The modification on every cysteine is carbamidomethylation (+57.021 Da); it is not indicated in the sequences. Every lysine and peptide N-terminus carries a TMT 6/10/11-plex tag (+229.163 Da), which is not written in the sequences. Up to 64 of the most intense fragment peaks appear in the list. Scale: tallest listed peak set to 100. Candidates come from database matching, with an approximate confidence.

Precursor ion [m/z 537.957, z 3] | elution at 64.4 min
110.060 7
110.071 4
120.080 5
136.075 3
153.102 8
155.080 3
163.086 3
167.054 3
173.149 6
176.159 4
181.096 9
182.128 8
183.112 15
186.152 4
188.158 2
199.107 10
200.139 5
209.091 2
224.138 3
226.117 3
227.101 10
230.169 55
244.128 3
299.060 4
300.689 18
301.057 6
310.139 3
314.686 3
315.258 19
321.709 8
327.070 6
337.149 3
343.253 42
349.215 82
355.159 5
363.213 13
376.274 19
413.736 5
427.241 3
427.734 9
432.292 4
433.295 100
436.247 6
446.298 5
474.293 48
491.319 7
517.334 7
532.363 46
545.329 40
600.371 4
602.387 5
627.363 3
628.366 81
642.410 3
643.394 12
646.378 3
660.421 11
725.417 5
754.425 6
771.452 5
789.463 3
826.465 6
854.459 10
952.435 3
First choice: IMAT[Phospho]PEQVGK (0.99)
Chemical formula: C62[13C]8H121N14[15N]2O22PS | Bond coverage: 8 of 9 | Source protein: X-ray repair cross-complementing protein 6 (XRCC6, P12956) | Protein's organism: Homo sapiens | Observed mass: 1610.849 Da
Marked peaks:
199.107  int. PE-CO
209.091  int. PE-H2O
227.101  int. PE
230.169  cleaved tag
315.258  a1
337.149  int. PEQ-H2O
343.253  b1
355.159  int. PEQ
376.274  y1
433.295  y2
446.298  a2
474.293  b2
517.334  a3
532.363  y3
545.329  b3
628.366  b4-H3PO4
642.410  y4-H2O
643.394  y4-NH3
660.421  y4
725.417  b5-H3PO4
771.452  y5-H2O
789.463  y5
854.459  b6-H3PO4
952.435  b6

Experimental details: Source species: Homo sapiens. Proteolytic enzyme: trypsin. MS used: Q Exactive.